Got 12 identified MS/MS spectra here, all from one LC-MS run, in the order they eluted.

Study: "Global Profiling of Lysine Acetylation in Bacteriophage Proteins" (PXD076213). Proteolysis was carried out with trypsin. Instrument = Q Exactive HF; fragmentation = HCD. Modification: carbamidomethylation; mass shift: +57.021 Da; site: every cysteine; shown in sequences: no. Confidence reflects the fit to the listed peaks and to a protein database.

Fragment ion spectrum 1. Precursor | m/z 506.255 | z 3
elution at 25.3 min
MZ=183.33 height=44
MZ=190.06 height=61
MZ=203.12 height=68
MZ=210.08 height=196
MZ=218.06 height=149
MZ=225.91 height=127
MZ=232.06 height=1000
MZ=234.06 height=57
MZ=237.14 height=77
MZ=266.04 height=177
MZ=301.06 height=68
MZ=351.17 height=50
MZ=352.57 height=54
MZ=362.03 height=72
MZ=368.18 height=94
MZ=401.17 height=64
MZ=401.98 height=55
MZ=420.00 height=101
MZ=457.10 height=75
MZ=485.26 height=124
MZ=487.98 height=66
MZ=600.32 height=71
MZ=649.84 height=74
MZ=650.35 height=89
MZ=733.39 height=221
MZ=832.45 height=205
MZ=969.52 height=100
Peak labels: [(733.39, "y7"), (832.45, "y8 +V"), (969.52, "y9 +H"), (485.26, "y9(2+)"), (600.32, "y11(2+) +MV"), (649.84, "y12(2+) +V"), (218.06, "b2 +GC"), (190.06, "a2"), (368.18, "internal MVH")]
Peptide: GCVMVHVSDVASVR isolated at M+1
Confidence in the match: 90%
Molecular formula: C62H106N20O20S2; Matched intensity: 31%

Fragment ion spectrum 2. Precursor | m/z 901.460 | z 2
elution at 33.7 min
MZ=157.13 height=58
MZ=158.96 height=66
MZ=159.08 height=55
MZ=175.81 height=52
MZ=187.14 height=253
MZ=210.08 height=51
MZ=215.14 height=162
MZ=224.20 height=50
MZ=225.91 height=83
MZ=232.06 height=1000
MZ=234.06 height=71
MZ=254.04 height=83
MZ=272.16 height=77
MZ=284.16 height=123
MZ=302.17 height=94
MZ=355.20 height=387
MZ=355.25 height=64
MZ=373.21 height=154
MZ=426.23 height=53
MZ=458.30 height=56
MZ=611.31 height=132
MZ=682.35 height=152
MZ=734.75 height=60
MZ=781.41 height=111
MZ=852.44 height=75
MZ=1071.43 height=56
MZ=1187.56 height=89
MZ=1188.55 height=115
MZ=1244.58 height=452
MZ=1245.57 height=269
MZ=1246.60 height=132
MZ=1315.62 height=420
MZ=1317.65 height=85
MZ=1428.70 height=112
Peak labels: [(611.31, "y5"), (682.35, "y6 +A"), (781.41, "y7 +V"), (852.44, "y8 +A"), (1187.56, "y11 +GDY"), (1244.58, "y12 +G"), (1315.62, "y13 +A"), (1428.70, "y14 +I"), (215.14, "b2 +TL"), (302.17, "b3 +S"), (373.21, "b4 +A"), (284.16, "b3-18"), (355.20, "b4-18"), (187.14, "a2"), (159.08, "internal SA"), (272.16, "internal LSA"), (1188.55, "y11+i")]
Peptide: TLSAIAGGDYAVATEAYK isolated at M+1
Confidence in the match: 99%
Molecular formula: C80H125N19O28; Matched intensity: 56%

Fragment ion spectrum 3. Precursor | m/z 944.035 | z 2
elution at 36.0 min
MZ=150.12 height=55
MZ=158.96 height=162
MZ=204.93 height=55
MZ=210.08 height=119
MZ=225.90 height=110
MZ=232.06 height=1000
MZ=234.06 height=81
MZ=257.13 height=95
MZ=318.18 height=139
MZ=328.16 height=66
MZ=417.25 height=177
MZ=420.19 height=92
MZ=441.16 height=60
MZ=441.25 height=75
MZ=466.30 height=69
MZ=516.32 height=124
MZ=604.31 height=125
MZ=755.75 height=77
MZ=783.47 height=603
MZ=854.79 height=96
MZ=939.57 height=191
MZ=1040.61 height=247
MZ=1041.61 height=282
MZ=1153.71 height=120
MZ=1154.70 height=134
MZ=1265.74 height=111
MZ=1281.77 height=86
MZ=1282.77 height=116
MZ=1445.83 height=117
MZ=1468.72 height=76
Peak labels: [(318.18, "y3 +NGK"), (417.25, "y4 +V"), (516.32, "y5 +V"), (783.47, "y8 +PAV"), (939.57, "y10 +GV"), (1040.61, "y11 +T"), (1153.71, "y12 +L"), (1281.77, "y13 +Q"), (441.25, "b4"), (604.31, "b5 +Y"), (328.16, "internal AQQ"), (420.19, "internal QQY"), (466.30, "internal PAVVV"), (1041.61, "y11+i"), (1154.70, "y12+i"), (1282.77, "y13+i")]
Peptide: LAQQYQLTGVPAVVVNGK isolated at M+2
Confidence in the match: 99%
Molecular formula: C85H141N23O25; Matched intensity: 54%

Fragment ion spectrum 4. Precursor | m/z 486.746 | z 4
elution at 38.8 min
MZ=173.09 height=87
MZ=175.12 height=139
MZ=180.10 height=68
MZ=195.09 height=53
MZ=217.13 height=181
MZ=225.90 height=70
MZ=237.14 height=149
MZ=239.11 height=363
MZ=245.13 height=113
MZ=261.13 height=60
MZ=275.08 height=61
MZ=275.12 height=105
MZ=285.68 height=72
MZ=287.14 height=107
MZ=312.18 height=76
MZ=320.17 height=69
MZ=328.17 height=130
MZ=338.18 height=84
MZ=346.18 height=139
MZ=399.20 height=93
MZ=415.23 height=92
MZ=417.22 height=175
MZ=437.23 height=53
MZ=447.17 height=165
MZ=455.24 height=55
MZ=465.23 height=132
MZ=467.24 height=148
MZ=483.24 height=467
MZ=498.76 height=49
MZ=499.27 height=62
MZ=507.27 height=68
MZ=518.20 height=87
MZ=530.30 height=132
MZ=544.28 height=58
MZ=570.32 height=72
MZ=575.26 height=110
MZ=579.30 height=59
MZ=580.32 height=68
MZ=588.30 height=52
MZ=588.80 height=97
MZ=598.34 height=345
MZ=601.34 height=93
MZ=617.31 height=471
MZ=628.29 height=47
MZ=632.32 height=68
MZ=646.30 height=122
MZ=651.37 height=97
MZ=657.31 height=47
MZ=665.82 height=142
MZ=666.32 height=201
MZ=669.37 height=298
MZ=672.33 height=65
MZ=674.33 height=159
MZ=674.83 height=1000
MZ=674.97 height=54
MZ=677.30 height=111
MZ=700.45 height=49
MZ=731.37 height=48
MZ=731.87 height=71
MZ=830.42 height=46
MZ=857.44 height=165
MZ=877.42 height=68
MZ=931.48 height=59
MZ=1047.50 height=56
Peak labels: [(175.12, "y1 +R"), (632.32, "y4 +FYF"), (857.44, "y6 +PQ"), (507.27, "y7(2+) +R"), (588.80, "y8(2+) +Y"), (617.31, "y9(2+) +G"), (674.83, "y10(2+) +N[+0.9840]"), (731.37, "y11(2+) +L"), (239.11, "b2 +HT"), (483.24, "b4 +PF"), (467.24, "y3-18"), (666.32, "y10-17(2+)"), (465.23, "b4-18"), (455.24, "a4"), (328.17, "internal TPF-18"), (346.18, "internal TPF"), (731.87, "y11(2+)+i")]
Peptide: HTPFLN[+0.9840]GYRPQFYFR
Confidence in the match: 95%
Molecular formula: C94H126N24O22; Matched intensity: 45%

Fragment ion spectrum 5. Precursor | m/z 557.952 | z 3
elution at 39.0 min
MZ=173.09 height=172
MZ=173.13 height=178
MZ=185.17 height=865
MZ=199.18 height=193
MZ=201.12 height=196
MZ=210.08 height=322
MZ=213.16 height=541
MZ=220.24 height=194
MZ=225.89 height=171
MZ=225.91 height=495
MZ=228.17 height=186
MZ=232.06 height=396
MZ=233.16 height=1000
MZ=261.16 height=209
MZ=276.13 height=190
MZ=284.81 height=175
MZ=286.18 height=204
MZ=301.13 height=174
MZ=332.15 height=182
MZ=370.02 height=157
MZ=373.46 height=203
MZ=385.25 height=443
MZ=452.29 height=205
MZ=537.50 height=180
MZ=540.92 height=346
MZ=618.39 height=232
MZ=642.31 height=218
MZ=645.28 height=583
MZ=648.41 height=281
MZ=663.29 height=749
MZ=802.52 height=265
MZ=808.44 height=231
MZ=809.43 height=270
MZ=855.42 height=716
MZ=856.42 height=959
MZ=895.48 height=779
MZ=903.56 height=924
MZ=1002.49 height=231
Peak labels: [(648.41, "y6"), (808.44, "y7 +C"), (895.48, "y8 +S"), (301.13, "b2 +HY"), (663.29, "b5 +FQS"), (332.15, "b5(2+)"), (645.28, "b5-18")]
Peptide: HYFQSISCGAFLLK isolated at M+1
Confidence in the match: 90%
Molecular formula: C78H115N19O20S; Matched intensity: 21%

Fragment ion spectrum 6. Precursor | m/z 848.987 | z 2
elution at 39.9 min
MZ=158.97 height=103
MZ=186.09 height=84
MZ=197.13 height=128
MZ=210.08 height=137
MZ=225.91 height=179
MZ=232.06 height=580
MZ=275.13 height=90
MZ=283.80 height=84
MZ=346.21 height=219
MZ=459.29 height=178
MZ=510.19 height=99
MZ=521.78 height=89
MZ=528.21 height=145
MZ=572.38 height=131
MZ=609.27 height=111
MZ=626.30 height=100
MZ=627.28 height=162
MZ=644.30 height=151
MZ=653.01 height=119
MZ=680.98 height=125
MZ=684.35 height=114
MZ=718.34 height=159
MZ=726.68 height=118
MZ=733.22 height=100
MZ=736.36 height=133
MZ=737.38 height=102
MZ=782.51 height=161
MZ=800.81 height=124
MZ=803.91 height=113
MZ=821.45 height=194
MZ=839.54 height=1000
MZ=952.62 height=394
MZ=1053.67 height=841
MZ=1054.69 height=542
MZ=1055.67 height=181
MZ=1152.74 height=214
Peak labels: [(346.21, "y4"), (459.29, "y5 +L"), (572.38, "y6 +L"), (782.51, "y8 +PI"), (839.54, "y9 +G"), (952.62, "y10 +I"), (1053.67, "y11 +T"), (1152.74, "y12 +V"), (644.30, "b7"), (528.21, "b6-17"), (627.28, "b7-17")]
Peptide: ATSGNNVTIGPILLGAAK
Confidence in the match: 90%
Molecular formula: C74H129N21O24; Matched intensity: 48%

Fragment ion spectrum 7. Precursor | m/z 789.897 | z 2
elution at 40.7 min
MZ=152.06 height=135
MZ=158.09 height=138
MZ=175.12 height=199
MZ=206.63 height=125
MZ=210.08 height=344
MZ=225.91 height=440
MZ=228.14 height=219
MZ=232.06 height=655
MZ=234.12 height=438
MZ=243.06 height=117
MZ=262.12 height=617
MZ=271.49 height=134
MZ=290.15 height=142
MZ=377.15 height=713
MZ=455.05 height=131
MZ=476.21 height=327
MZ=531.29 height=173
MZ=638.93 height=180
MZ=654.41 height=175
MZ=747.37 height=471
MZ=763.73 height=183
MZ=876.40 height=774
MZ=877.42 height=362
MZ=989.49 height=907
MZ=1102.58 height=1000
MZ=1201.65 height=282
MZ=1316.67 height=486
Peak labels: [(175.12, "y1 +R"), (290.15, "y2 +D"), (531.29, "y5 +GLA"), (747.37, "y7 +SE"), (876.40, "y8 +E"), (989.49, "y9 +I"), (1102.58, "y10 +L"), (1201.65, "y11 +V"), (1316.67, "y12 +D"), (262.12, "b2 +NF"), (377.15, "b3 +D"), (476.21, "b4 +V"), (158.09, "y1-17"), (234.12, "a2")]
Peptide: NFDVLIESEGLADR isolated at M+1
Confidence in the match: 99%
Molecular formula: C68H108N18O25; Matched intensity: 68%

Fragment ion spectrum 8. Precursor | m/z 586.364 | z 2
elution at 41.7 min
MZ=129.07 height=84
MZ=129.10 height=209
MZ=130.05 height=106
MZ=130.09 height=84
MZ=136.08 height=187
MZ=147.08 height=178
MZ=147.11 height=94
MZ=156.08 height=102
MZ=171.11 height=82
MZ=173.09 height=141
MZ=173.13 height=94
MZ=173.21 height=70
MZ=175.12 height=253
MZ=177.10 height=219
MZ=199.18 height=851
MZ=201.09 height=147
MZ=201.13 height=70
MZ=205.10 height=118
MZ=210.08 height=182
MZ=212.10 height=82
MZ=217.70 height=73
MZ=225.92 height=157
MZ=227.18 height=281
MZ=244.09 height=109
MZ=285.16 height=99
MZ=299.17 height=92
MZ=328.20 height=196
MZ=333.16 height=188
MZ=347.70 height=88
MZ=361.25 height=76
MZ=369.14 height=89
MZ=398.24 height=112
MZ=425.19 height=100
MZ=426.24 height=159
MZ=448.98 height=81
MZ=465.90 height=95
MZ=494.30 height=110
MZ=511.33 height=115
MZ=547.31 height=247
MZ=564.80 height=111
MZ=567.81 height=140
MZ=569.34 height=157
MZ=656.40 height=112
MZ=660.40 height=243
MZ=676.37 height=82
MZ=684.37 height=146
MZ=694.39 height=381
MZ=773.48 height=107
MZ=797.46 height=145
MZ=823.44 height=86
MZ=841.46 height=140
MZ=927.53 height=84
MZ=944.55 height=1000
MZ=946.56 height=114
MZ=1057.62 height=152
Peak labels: [(147.11, "y1 +K"), (361.25, "y3 +TL"), (547.31, "y5 +GE"), (660.40, "y6 +L"), (773.48, "y7 +L"), (944.55, "y9 +GN"), (1057.62, "y10 +L"), (227.18, "b2 +LL"), (398.24, "b4 +GN"), (511.33, "b5 +L"), (129.10, "y1-18"), (130.09, "y1-17"), (927.53, "y9-17"), (494.30, "b5-17"), (199.18, "a2"), (285.16, "internal LGN")]
Peptide: LLGNLLGETLK isolated at M+1
Confidence in the match: 99%
Molecular formula: C53H95N13O16; Matched intensity: 43%

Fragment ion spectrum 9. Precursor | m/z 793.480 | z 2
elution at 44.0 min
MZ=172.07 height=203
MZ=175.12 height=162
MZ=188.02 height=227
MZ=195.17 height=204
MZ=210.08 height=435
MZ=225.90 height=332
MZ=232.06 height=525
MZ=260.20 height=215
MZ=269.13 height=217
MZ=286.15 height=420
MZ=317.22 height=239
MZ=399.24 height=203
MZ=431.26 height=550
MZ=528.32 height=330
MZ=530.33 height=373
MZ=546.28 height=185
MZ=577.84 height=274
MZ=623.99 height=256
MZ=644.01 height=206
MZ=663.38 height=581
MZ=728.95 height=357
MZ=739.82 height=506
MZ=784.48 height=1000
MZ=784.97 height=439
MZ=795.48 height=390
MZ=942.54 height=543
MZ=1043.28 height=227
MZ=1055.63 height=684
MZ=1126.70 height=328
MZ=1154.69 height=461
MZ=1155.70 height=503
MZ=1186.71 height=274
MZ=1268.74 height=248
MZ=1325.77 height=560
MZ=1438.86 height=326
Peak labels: [(260.20, "y2 +IK"), (317.22, "y3 +G"), (431.26, "y4 +N"), (530.33, "y5 +V"), (1186.71, "y11"), (286.15, "b2 +ER"), (399.24, "b3 +I"), (795.48, "b7"), (942.54, "b8 +F"), (1055.63, "b9 +L"), (528.32, "b9(2+)"), (1154.69, "b10 +V"), (577.84, "b10(2+)"), (1268.74, "b11 +N"), (1325.77, "b12 +G"), (663.38, "b12(2+)"), (1438.86, "b13 +I"), (269.13, "b2-17"), (1126.70, "a10"), (784.48, "precursor-17(2+)"), (172.07, "internal NG"), (1155.70, "b10+i")]
Peptide: ERIPVSIFLVNGIK isolated at M+1
Confidence in the match: 99%
Molecular formula: C74H125N19O19; Matched intensity: 69%

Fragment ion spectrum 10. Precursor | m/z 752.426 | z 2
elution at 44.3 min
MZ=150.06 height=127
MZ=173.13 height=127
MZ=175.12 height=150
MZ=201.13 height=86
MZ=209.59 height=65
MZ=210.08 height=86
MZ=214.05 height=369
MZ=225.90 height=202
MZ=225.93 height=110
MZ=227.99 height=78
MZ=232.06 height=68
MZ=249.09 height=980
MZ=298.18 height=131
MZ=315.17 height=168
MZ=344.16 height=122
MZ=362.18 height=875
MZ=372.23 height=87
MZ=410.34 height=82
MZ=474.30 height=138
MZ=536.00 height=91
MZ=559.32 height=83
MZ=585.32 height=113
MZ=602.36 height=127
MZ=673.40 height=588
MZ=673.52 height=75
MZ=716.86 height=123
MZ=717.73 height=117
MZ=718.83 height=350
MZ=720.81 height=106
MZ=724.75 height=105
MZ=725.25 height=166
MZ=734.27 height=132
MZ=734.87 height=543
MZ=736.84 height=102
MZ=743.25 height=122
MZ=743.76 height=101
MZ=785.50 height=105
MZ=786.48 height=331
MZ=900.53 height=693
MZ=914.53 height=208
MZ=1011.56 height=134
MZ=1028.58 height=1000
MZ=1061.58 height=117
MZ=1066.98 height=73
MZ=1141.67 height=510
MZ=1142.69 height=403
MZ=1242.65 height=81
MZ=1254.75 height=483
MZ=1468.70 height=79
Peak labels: [(175.12, "y1 +R"), (474.30, "y4 +SIV"), (602.36, "y5 +Q"), (673.40, "y6 +A"), (786.48, "y7 +I"), (900.53, "y8 +N"), (1028.58, "y9 +Q"), (1141.67, "y10 +L"), (1254.75, "y11 +L"), (249.09, "b2 +TM[+15.9949]"), (362.18, "b3 +L"), (1011.56, "y9-17"), (298.18, "b3-64"), (344.16, "b3-18"), (173.13, "internal SI-28"), (201.13, "internal SI")]
Peptide: TM[+15.9949]LLQNIAQSIVR isolated at M+1
Confidence in the match: 99%
Molecular formula: C64H115N19O20S; Matched intensity: 57%

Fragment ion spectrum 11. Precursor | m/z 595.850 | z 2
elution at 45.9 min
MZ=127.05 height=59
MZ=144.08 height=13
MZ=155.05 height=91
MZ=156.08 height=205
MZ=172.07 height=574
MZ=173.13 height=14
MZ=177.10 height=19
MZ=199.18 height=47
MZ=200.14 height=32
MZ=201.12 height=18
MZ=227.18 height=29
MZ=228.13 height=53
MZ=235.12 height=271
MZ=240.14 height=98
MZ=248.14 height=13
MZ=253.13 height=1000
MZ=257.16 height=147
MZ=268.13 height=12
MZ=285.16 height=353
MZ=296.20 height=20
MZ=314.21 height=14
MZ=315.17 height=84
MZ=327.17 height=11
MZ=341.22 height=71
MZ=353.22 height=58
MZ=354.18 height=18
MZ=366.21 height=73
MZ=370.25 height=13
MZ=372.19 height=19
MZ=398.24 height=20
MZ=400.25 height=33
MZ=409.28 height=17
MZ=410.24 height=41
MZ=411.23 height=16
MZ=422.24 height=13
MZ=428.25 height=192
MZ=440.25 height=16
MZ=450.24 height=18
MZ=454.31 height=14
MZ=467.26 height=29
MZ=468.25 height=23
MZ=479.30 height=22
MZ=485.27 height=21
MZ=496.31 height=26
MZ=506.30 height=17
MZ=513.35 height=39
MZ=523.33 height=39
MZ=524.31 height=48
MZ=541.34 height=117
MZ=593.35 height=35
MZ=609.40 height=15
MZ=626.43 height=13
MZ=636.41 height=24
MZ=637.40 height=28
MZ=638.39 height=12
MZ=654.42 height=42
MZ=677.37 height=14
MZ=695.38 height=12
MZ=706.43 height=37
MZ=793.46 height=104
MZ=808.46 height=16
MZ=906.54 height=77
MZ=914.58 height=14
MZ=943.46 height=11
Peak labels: [(156.08, "y1 +H"), (253.13, "y2 +P"), (366.21, "y3 +I"), (479.30, "y4 +L"), (593.35, "y5 +N"), (706.43, "y6 +L"), (793.46, "y7 +S"), (906.54, "y8 +L"), (172.07, "b2 +GN"), (285.16, "b3 +I"), (398.24, "b4 +L"), (485.27, "b5 +S"), (235.12, "y2-18"), (155.05, "b2-17"), (268.13, "b3-17"), (467.26, "b5-18"), (808.46, "b8-17"), (144.08, "a2"), (257.16, "a3"), (370.25, "a4"), (173.13, "internal LS-28"), (199.18, "internal IL-28"), (200.14, "internal NI-28"), (201.12, "internal LS"), (227.18, "internal IL"), (228.13, "internal NI"), (296.20, "internal ILS-18"), (314.21, "internal ILS"), (315.17, "internal SLN"), (341.22, "internal NIL"), (428.25, "internal NILS"), (454.31, "internal LNLI")]
Peptide: GNILSLNLIPH
Confidence in the match: 99%
Molecular formula: C54H91N15O15; Matched intensity: 80%

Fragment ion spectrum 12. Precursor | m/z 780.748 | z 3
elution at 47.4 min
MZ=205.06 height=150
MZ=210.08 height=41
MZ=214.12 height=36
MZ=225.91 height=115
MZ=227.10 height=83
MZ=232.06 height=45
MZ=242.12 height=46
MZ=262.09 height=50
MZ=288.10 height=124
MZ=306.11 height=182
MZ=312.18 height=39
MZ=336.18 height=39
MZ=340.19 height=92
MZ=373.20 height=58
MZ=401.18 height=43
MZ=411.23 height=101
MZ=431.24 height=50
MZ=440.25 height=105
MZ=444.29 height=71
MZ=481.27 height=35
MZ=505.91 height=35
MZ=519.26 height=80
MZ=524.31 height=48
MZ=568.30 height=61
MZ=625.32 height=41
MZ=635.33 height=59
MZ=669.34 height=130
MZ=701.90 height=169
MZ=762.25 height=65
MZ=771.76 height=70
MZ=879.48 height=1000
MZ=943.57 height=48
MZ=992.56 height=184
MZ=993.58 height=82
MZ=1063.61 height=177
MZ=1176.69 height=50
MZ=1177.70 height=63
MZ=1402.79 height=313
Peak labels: [(312.18, "y2 +HR"), (568.30, "y5 +AGQ"), (669.34, "y6 +T"), (879.48, "y8 +PL"), (440.25, "y8(2+)"), (992.56, "y9 +L"), (1063.61, "y10 +A"), (1176.69, "y11 +I"), (1402.79, "y13 +PE"), (701.90, "y13(2+)"), (205.06, "b2 +GM[+15.9949]"), (306.11, "b3 +T"), (431.24, "y8-18(2+)"), (242.12, "b3-64"), (288.10, "b3-18"), (401.18, "b4-18"), (214.12, "internal VN"), (227.10, "internal PE"), (340.19, "internal PEI"), (411.23, "internal PEIA"), (524.31, "internal PEIAL"), (1177.70, "y11+i")]
Peptide: GM[+15.9949]TLSAVNFPEIALPLTAGQHR isolated at M+1
Confidence in the match: 90%
Molecular formula: C103H167N29O31S; Matched intensity: 78%